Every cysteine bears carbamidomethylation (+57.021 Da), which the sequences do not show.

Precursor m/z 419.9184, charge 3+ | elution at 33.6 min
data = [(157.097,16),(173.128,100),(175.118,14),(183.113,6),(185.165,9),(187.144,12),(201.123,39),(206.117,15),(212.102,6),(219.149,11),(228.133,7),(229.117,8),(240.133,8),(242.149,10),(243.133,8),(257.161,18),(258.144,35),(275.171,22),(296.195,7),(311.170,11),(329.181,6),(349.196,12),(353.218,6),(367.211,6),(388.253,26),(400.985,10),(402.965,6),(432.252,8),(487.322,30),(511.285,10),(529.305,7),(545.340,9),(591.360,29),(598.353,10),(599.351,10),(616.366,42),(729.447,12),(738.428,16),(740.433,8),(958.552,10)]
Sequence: SIVGATLEVIQK (0.99)
Modified residues: none; Formula: C56H100N14O18; Error: -0.5 ppm; Explained intensity: 65%; Cleavages seen: 7 of 11; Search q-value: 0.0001; Measured neutral mass: 1256.733 Da
Annotation:
157.097: int. VG
173.128: a2
183.113: b2-H2O
201.123: b2
228.133: int. VGA
229.117: int. EV
242.149: int. IQ
243.133: int. LE
257.161: y2-H2O
258.144: y2-NH3
275.171: y2
329.181: int. VGAT
388.253: y3
487.322: y4
511.285: b6-H2O
598.353: y5-H2O
616.366: y5
729.447: y6
958.552: y9

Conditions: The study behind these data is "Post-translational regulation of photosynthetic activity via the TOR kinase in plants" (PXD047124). Origin (species): Nicotiana benthamiana. Sample details: material: leaf; treatment: biotin labelling; extract: streptavidin enrichment of biotinylated proteins. Proteolysis: trypsin. Spectra from Q Exactive, fragmentation method HCD.